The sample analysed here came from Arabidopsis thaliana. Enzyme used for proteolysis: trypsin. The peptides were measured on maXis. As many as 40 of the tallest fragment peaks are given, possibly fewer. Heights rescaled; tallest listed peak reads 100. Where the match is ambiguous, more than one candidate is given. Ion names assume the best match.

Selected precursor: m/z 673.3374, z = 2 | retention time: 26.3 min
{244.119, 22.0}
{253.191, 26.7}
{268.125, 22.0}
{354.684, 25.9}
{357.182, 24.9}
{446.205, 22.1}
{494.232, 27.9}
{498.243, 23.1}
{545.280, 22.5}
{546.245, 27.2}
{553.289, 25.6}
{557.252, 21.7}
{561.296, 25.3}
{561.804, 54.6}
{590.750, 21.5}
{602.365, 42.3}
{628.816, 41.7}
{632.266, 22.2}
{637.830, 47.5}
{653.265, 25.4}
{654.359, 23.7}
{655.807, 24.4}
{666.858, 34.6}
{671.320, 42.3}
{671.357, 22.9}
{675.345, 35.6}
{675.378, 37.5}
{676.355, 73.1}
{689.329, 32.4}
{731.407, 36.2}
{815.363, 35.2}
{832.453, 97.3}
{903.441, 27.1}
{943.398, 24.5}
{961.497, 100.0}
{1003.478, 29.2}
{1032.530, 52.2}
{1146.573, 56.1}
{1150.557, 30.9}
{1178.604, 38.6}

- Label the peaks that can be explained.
  961.497 is y(8), 832.453 is y(7), 1146.573 is y(10), 1032.530 is y(9), 637.830 is y(11)^2, 602.365 is y(5), 628.816 is y(11)-H2O^2, 731.407 is y(6)

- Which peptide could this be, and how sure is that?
  * AQNAETESNLLR, probability 0.99

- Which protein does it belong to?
  Mitotic spindle checkpoint protein MAD1 (MAD1, Q9LTY1), residues 226 to 237 (not unique: other genes encoding it, 2).

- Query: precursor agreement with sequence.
  The m/z should be 673.3390 in theory, so the error is -2.3 ppm.

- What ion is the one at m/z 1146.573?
  Ion: y(10). m/z: 1146.573. Corresponds to the last 10 residues (NAETESNLLR), charge 1+.

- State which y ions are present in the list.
  y5, y6, y7, y8, y9, y10 and y11.